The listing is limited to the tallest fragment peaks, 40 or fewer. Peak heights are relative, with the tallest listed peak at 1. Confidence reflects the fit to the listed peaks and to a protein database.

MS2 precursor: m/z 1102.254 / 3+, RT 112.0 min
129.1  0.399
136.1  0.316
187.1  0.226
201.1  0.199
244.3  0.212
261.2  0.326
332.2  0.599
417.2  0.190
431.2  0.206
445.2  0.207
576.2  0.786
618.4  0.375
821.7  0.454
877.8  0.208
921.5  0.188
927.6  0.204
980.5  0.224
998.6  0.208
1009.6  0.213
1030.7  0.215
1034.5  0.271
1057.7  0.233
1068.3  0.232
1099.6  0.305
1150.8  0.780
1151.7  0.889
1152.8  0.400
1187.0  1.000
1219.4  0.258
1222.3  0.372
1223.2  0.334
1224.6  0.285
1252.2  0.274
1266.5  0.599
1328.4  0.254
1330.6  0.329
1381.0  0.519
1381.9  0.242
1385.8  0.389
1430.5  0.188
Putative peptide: no confident match
Observed mass: 3303.740 Da

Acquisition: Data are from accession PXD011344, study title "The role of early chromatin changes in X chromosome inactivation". Species: Mus musculus. Sample details: strain: TX1072 female embryonic stem cell line or derived clone; material: embryonic stem cell nuclear extract; extract: anti-FLAG immunoprecipitation, on-bead digest. The proteins underwent trypsin digestion. The instrument was Orbitrap Fusion, and the fragmentation method was HCD. Fragment masses are of low resolution, good to about 0.5 m/z.